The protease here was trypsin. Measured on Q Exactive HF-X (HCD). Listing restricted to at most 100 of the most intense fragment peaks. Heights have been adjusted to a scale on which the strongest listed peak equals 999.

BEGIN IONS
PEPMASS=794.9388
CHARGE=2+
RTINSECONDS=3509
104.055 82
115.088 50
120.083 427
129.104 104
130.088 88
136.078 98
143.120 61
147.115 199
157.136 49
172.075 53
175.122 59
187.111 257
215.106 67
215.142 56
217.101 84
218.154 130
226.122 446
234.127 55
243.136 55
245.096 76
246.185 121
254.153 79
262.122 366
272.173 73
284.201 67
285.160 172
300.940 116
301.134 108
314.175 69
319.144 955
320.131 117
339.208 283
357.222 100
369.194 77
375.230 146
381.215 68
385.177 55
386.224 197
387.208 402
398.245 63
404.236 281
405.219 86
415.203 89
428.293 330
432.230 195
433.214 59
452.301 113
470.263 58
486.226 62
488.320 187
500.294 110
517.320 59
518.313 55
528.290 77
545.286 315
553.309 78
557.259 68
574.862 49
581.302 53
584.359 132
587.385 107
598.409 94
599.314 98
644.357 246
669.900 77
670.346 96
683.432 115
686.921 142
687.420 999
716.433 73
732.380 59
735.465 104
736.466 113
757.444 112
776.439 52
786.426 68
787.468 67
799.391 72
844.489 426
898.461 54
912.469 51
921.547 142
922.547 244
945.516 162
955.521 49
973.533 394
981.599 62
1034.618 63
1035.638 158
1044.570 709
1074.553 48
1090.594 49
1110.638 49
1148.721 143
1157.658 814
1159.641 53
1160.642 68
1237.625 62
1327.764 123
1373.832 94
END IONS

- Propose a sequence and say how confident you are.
  FNGILAEGAEVIEVK 90%

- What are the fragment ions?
  imm. F = 120.083 | y1-H2O = 129.104 | y1-NH3 = 130.088 | y1 = 147.115 | a2 = 234.127 | b2-NH3 = 245.096 | y2 = 246.185 | b2 = 262.122 | int(GIL) = 284.201 | int(NGI) = 285.160 | b3-H2O = 301.134 | int(LAE) = 314.175 | b3 = 319.144 | y3-H2O = 357.222 | y3 = 375.230 | int(NGIL) = 398.245 | a4 = 404.236 | b4-NH3 = 415.203 | b4 = 432.230 | y4 = 488.320 | b5-NH3 = 528.290 | y5 = 587.385 | y6 = 716.433 | precursor-NH3²⁺ = 786.426 | y7 = 787.468 | y8 = 844.489 | y9-H2O = 955.521 | y9 = 973.533 | y10 = 1044.570 | y11 = 1157.658 | y13 = 1327.764
Probably mixed in: DVPQLIWHGLPLAK, 2+, precursor 793.97. Ions: b2 = 215.106 | y2 = 218.154 | y4 = 428.293 | b5 = 553.309 | y7 = 735.465 | y8 = 921.547 | b10 = 1159.641